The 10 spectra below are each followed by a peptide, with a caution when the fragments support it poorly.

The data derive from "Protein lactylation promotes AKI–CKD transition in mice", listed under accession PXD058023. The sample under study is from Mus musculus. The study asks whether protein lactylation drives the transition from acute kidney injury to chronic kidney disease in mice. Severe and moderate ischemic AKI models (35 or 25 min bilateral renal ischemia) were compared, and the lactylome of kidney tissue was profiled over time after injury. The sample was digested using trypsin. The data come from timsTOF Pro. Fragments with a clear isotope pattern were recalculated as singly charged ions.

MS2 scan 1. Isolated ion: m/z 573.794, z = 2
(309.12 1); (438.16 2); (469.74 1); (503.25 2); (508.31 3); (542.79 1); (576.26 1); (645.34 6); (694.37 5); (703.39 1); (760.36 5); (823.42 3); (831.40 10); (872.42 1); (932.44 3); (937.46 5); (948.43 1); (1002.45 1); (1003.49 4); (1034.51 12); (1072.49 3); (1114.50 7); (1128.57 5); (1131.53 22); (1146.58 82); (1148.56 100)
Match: K[hydroxyisobutyryl]TADPC[Carbamidomethyl]LQK, uncertain, 40%
Identified fragments:
m/z 645.34: y5
m/z 760.36: y6
m/z 831.40: y7
m/z 872.42: b7
m/z 932.44: y8
m/z 1146.58: parent

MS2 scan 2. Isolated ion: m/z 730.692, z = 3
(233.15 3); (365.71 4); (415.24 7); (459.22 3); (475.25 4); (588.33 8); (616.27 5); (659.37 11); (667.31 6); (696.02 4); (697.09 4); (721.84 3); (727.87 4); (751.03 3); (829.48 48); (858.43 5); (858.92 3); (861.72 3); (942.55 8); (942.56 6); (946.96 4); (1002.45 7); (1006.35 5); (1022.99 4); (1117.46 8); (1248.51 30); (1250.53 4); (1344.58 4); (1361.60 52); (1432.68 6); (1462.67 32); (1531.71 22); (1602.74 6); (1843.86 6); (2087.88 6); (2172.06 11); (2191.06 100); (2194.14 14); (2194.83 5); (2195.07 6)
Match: STDHPK[hydroxyisobutyryl]YSDMIVAAIQAEK, probable, 85%
Formula: C95H152N24O33S
Matched intensity: 49%
Bonds covered: 9 of 18
Order taken from the database: S1-S8, A17-K19
Identified fragments:
m/z 365.71: y7++
m/z 415.24: y8++
m/z 459.22: internal DMIV
m/z 475.25: y4
m/z 588.33: y5
m/z 659.37: y6
m/z 721.84: b12-H2O++
m/z 829.48: y8
m/z 858.43: b15++
m/z 942.56: y9
m/z 1002.45: b8
m/z 1117.46: b9
m/z 1248.51: b10
m/z 1344.58: b11-NH3
m/z 1361.60: b11
m/z 1531.71: b13
m/z 1602.74: b14
m/z 1843.86: b16

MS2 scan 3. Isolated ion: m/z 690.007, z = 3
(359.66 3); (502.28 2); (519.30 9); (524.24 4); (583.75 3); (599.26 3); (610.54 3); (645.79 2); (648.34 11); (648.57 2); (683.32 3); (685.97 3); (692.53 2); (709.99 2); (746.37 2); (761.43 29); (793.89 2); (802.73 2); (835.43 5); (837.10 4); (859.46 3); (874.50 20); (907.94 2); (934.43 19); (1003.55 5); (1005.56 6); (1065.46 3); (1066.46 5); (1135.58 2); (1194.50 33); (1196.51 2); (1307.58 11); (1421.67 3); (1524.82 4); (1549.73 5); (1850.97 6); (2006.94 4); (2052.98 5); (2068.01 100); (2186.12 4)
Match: AM[Oxidation]KDEEK[hydroxyisobutyryl]MEILEMQLK, outside chance, 35%; else AM[Oxidation]K[hydroxyisobutyryl]DEEKMEILEMQLK, outside chance, 5%
Identified fragments (top candidate):
m/z 502.28: y8++
m/z 519.30: y4
m/z 645.79: b10-NH3++
m/z 648.34: y5
m/z 761.43: y6
m/z 874.50: y7
m/z 934.43: b7
m/z 1003.55: y8
m/z 1065.46: b8
m/z 1194.50: b9
m/z 1307.58: b10
m/z 2068.01: parent

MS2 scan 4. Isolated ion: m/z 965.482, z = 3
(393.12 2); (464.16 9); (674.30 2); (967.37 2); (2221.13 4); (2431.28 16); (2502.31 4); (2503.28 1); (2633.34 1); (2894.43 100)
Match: TC[Carbamidomethyl]MAPLPC[Carbamidomethyl]SVYLIEHPSLK[hydroxyisobutyryl]YATTR, outside chance, 30%
Identified fragments:
m/z 393.12: b3
m/z 464.16: b4
m/z 674.30: b6
m/z 2221.13: y18
m/z 2431.28: y20
m/z 2502.31: y21
m/z 2633.34: y22
m/z 2894.43: parent

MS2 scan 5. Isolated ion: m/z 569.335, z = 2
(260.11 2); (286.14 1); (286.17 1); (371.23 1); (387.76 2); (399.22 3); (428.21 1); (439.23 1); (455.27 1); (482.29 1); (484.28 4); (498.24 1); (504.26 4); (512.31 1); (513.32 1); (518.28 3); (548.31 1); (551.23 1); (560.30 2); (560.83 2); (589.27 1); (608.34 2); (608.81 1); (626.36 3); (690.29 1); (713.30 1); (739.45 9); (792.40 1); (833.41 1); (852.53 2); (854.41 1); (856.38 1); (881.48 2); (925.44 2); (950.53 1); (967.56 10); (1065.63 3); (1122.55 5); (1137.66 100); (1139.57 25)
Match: AVDLIQK[hydroxyisobutyryl]HK, favoured, 65%; else AVDLIQKHK[hydroxyisobutyryl], outside chance, 20%
Protein: Flap endonuclease 1 (Fen1, P39749)
Residues: 244-252
Species: Mus musculus
Identified fragments (top candidate):
m/z 286.14: b3
m/z 371.23: a4
m/z 399.22: b4
m/z 484.28: y7++
m/z 512.31: b5
m/z 626.36: y4
m/z 739.45: y5
m/z 852.53: y6
m/z 950.53: y7-NH3
m/z 967.56: y7
m/z 1137.66: parent

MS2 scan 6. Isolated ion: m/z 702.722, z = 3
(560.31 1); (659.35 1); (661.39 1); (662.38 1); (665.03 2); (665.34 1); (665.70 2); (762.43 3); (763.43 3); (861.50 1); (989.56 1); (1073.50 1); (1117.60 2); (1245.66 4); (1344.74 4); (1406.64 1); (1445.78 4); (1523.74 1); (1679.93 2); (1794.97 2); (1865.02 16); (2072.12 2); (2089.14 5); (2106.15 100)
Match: LQANPHLK[hydroxyisobutyryl]EGAVTSVNLTK, uncertain, 40%
Identified fragments:
m/z 661.39: y6
m/z 665.03: y18+++
m/z 762.43: y7
m/z 861.50: y8
m/z 989.56: y10
m/z 1117.60: b9
m/z 1245.66: b11
m/z 1344.74: b12
m/z 1445.78: b13
m/z 1679.93: y15
m/z 1865.02: y17
m/z 2106.15: parent

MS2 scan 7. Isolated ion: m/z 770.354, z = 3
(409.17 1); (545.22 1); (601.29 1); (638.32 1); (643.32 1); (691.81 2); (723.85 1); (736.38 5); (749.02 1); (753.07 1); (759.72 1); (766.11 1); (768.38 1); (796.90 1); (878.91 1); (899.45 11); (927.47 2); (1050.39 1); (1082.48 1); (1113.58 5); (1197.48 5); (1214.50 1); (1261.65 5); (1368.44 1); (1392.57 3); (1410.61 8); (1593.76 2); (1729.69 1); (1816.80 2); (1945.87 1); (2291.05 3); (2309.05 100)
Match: TADHQYM[Oxidation]EGFK[hydroxyisobutyryl]YELEAFK, uncertain, 40%
Identified fragments:
m/z 723.85: y11++
m/z 736.38: y6
m/z 749.02: parent-CH4SO+++
m/z 878.91: y13++
m/z 899.45: y7
m/z 1113.58: y8
m/z 1392.57: b11-H2O
m/z 1410.61: b11
m/z 1593.76: y12
m/z 2309.05: parent

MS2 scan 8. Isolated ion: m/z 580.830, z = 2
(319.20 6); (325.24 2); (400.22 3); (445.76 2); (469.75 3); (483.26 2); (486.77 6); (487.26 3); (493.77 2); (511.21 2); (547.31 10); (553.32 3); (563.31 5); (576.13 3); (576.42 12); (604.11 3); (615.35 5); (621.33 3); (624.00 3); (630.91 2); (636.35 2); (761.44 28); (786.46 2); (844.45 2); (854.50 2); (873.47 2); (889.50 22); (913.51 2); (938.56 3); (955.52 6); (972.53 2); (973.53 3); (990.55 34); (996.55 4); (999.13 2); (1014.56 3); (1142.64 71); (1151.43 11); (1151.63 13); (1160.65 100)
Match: GLTQK[hydroxyisobutyryl]DLATK, probable, 90%
Formula: C50H89N13O18
Matched intensity: 58%
Bonds covered: 7 of 9
Protein: Endothelial differentiation-related factor 1 (Edf1, Q9JMG1)
Residues: 89-98
Species: Mus musculus
Order taken from the database: G1-L2, D6-L7
Identified fragments:
m/z 319.20: y3
m/z 400.22: b4
m/z 486.77: y8-H2O++
m/z 487.26: y8-NH3++
m/z 547.31: y5
m/z 761.44: y6
m/z 889.50: y7
m/z 913.51: b8
m/z 972.53: y8-H2O
m/z 973.53: y8-NH3
m/z 990.55: y8
m/z 996.55: b9-H2O
m/z 1014.56: b9
m/z 1160.65: parent

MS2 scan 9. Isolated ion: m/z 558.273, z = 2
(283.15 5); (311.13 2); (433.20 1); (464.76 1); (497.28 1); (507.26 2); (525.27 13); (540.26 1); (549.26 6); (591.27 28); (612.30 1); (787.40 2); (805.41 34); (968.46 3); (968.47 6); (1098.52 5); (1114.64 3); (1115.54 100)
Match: FYETK[hydroxyisobutyryl]GER, outside chance, 35%
Identified fragments:
m/z 283.15: a2
m/z 311.13: b2
m/z 549.26: parent-H2O++
m/z 787.40: y6-H2O
m/z 805.41: y6
m/z 968.47: y7
m/z 1115.54: parent

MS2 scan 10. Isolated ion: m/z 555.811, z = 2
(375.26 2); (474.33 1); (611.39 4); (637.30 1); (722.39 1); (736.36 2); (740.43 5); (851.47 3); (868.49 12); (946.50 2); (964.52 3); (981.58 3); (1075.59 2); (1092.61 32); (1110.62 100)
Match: EIQEHK[hydroxyisobutyryl]IK, probable, 90%
Formula: C49H83N13O16
Matched intensity: 78%
Bonds covered: 6 of 7
Protein: Septin-7 (Septin7, O55131)
Residues: 213-220
Species: Mus musculus
Order taken from the database: K6-I7
Identified fragments:
m/z 474.33: y3
m/z 611.39: y4
m/z 637.30: b5
m/z 740.43: y5
m/z 851.47: y6-NH3
m/z 868.49: y6
m/z 946.50: b7-H2O
m/z 964.52: b7
m/z 981.58: y7
m/z 1110.62: parent